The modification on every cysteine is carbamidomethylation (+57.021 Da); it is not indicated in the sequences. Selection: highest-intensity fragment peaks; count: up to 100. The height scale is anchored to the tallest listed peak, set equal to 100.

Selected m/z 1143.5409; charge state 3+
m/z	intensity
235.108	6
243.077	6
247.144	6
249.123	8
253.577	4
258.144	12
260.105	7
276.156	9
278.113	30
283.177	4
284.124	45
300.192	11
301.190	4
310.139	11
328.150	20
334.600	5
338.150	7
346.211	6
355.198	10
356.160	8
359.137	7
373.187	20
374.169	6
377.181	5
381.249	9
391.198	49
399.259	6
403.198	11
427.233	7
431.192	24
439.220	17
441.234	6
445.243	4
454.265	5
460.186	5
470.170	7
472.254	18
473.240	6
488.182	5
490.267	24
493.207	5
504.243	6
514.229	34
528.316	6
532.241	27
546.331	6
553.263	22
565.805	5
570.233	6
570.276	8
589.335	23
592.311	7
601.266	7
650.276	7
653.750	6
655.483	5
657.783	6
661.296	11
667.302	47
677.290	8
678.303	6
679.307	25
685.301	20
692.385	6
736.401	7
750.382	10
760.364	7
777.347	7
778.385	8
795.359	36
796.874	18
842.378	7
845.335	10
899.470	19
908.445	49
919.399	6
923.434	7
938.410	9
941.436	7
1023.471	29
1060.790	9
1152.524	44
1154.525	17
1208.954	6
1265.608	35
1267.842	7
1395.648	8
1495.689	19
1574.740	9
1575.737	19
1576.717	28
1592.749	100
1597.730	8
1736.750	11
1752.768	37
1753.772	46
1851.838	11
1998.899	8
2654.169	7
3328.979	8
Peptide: W(+3.99)SIVVFYPADFTFVCPTELEDLQNNYEK, strong
Theoretical neutral mass: 3427.5959 Da
Precursor error: +1.5 ppm
Cleavages seen: 20 of 27
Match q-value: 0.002
Protein: Alkyl hydroperoxide reductase C (Cthe_1965, A3DGV4)
Protein positions: 33-60
Precursor neutral mass: 3427.601 Da
Order taken from the database: W1-S2, P8-T12, T17-E18, E27-K28
Ion assignments: 276.156 y2, 439.220 y3, 553.263 y4, 667.302 y5, 795.359 y6, 908.445 y7, 1023.471 y8, 1152.524 y9, 1265.608 y10, 1495.689 y12, 1592.749 y13, 796.874 y13++, 1752.768 y14, 1851.838 y15, 1998.899 y16, 278.113 b2, 391.198 b3, 490.267 b4, 589.335 b5, 736.401 b6, 899.470 b7, 258.144 y2-H2O, 650.276 y5-NH3, 777.347 y6-H2O, 1574.740 y13-H2O, 1575.737 y13-NH3, 260.105 b2-H2O, 373.187 b3-H2O, 472.254 b4-H2O, 247.144 int. VF, 249.123 int. FT, 284.124 int. PAD, 300.192 int. SIV, 310.139 int. PTE-H2O, 328.150 int. PTE, 346.211 int. VVF, 359.137 int. CPT, 399.259 int. SIVV, 431.192 int. PADF, 441.234 int. PTEL, 488.182 int. CPTE, 532.241 int. PADFT, 570.276 int. PTELE, 679.307 int. PADFTF, 685.301 int. PTELED, 1753.772 y14 isotope

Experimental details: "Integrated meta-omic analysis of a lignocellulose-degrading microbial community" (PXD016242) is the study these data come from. Experimental condition: organism: SEM1b microbial consortium (Ruminiclostridium thermocellum, Coprothermobacter proteolyticus, Methanothermobacter thermautotrophicus and others); material: cells from culture; medium: spruce cellulose medium; time: 13 h. The protein sample was treated with trypsin for digestion. For these measurements the instrument was Q Exactive and fragmentation was done by HCD.